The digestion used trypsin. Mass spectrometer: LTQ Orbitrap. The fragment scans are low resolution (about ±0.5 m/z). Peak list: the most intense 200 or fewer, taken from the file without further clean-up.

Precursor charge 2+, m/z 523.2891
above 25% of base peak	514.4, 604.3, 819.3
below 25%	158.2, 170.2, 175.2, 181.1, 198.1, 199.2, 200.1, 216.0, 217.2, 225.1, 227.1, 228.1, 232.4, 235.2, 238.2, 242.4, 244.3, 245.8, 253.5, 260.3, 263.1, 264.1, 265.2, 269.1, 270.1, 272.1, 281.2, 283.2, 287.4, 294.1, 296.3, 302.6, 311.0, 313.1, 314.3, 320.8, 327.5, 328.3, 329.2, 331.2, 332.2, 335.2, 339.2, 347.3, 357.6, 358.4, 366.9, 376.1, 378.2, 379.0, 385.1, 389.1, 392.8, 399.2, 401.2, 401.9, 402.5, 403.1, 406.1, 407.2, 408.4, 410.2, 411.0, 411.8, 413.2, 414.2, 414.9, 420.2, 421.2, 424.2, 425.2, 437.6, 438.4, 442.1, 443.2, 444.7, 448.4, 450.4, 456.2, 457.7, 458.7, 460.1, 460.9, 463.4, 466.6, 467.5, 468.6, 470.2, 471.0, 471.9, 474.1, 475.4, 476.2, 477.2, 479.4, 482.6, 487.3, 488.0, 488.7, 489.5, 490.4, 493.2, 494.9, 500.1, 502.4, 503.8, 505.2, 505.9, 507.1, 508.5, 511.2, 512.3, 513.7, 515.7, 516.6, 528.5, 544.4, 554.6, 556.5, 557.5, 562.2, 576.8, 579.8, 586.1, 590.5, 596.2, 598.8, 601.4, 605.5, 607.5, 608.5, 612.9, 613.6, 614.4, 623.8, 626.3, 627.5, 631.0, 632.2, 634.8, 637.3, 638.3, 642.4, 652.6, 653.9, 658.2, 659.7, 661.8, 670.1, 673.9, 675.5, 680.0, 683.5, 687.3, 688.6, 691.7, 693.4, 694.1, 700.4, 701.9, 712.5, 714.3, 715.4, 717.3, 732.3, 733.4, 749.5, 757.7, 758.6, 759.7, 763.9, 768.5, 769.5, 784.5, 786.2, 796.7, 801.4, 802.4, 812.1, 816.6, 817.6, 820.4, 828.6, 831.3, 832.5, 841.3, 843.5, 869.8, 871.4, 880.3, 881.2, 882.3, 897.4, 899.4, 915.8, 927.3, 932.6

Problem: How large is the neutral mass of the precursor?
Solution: 1044.564 Da; that is (m/z − 1.00728) times 2.

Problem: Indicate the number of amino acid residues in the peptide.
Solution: It has 9 residues.

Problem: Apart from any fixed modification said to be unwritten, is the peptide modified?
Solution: Yes, carbamidomethylation on C7.

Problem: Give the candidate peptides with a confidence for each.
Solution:
1) LLSQPSC[Carbamidomethyl]IK (prob. 99%)

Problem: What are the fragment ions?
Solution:
a2: 199.2
b2: 227.1
b3: 314.3
y7-H2O++: 401.2
y7++: 410.2
b4-H2O: 424.2
b4-H2O iso1: 425.2
b4: 442.1
b4 iso1: 443.2
parent-H2O++: 514.4
y5: 604.3
y5 iso1: 605.5
y6-NH3: 715.4
y6: 732.3
y6 iso1: 733.4
y7-H2O: 801.4
y7-NH3: 802.4
y7: 819.3
y7 iso1: 820.4
b8: 899.4
y8: 932.6

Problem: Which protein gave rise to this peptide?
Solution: Probable chromatin-remodeling complex ATPase chain (Os01g0367900, Q7G8Y3), residues 220 to 228.

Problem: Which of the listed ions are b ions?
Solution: b2, b3, b4 and b8.

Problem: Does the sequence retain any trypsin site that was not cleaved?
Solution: None present.

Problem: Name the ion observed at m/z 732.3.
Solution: m/z 732.3 is y6: the last 6 residues (QPSCIK), charge 1+.